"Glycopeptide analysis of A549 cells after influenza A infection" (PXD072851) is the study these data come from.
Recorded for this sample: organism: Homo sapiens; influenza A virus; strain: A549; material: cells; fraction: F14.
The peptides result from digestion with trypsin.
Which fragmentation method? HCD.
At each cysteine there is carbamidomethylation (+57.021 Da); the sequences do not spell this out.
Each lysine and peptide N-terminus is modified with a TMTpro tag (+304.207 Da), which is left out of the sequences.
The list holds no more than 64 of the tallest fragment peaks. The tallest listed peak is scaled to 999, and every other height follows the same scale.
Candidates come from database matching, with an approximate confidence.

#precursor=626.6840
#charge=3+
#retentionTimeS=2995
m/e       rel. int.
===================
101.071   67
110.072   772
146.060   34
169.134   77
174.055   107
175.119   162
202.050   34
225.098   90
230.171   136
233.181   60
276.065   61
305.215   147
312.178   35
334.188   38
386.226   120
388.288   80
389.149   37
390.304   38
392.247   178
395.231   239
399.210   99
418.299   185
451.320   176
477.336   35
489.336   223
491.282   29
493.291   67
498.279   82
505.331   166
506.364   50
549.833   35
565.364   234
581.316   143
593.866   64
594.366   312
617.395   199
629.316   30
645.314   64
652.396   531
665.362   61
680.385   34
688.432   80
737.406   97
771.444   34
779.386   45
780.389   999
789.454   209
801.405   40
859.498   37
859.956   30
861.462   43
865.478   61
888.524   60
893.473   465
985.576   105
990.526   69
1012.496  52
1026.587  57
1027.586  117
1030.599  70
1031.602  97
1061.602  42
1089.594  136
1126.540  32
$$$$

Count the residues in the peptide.
11 amino acid residues.

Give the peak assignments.
y1 at 451.320; y2 at 565.364; y3 at 652.396; y4 at 789.454; y4^2 at 395.231; y5 at 888.524; y6 at 985.576; y6^2 at 493.291; y7^2 at 549.833; b1 at 392.247; b2 at 505.331; b3 at 665.362; b4 at 780.389; b5 at 893.473; b6 at 990.526; b7 at 1089.594; y4-H2O at 771.444; y4-H2O^2 at 386.226; a2 at 477.336; a5 at 865.478; a7 at 1061.602; int HS at 225.098; int CD at 276.065; int PVH at 334.188; int ICD at 389.149; immonium H at 110.072; cleaved tag at 305.215

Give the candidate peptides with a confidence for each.
1. SICDLPVHSNK | very high, 99%

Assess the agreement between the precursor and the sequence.
Expected m/z 626.6848; deviation -1.3 ppm.

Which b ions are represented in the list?
b1, b2, b3, b4, b5, b6 and b7.

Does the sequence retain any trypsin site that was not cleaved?
No missed cleavages.